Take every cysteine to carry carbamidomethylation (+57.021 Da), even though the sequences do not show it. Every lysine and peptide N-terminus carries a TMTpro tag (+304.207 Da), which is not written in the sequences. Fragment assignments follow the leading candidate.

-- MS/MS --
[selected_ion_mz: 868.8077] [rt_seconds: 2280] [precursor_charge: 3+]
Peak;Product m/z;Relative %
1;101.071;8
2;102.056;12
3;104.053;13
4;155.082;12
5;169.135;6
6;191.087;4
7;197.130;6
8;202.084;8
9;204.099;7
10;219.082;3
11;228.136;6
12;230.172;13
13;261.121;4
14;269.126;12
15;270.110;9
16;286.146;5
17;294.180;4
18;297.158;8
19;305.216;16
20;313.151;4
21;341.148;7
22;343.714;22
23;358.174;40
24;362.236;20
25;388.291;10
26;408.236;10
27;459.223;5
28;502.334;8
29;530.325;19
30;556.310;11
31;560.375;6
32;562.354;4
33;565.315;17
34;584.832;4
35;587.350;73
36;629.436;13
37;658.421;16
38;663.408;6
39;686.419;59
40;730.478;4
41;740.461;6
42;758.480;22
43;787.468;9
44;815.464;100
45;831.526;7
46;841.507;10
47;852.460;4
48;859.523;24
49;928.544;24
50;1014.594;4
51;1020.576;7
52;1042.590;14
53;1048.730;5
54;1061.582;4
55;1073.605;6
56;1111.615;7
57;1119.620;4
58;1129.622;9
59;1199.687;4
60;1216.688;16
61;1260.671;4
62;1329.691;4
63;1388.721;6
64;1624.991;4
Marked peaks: [(204.099, "y_2"), (261.121, "y_3"), (358.174, "y_4"), (459.223, "y_5"), (1020.576, "y_7"), (1216.688, "y_9"), (362.236, "b_1"), (530.325, "b_3"), (587.350, "b_4"), (686.419, "b_5"), (815.464, "b_6"), (928.544, "b_7"), (1042.590, "b_8"), (1129.622, "b_9"), (1260.671, "b_10"), (1388.721, "b_11"), (1073.605, "b_15++"), (341.148, "y_4-NH3"), (1111.615, "b_9-H2O"), (502.334, "a_3"), (658.421, "a_5"), (787.468, "a_6"), (1014.594, "a_8"), (155.082, "int PG"), (169.135, "int PV-CO"), (191.087, "int SM-CO"), (197.130, "int PV"), (202.084, "int NS"), (219.082, "int SM"), (228.136, "int LN"), (269.126, "int PGN"), (562.354, "int KE"), (629.436, "int PVK"), (758.480, "int PVKE"), (859.523, "int PVKET"), (101.071, "immonium Q"), (102.056, "immonium E"), (104.053, "immonium M"), (305.216, "tag ion")]
Interpretation: GPAGVELNSMQPVKETPGNA 99%
Modified residues: only the fixed ones
Calculated mass: 2603.3874 Da
Error: +5.3 ppm
Share of listed intensity explained: 78%
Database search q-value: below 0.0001
Protein: Solute carrier family 2, facilitated glucose transporter member 3 (Slc2a3, P32037)
Residues: 474-493
Neutral mass: 2603.401 Da
Order not shown by the fragments: P2-A3, P12-V13, K14-E15, N19-A20

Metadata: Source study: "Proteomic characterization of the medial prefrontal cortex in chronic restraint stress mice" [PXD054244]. The sample was sourced from Mus musculus. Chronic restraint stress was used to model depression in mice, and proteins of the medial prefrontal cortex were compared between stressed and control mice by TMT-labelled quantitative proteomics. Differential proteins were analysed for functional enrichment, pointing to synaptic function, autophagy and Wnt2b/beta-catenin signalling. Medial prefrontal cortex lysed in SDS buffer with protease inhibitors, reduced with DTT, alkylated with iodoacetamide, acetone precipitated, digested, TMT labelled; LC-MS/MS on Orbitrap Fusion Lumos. Experimental condition: material: medial prefrontal cortex. Proteins were cut into peptides with trypsin. Recorded on Orbitrap Fusion Lumos.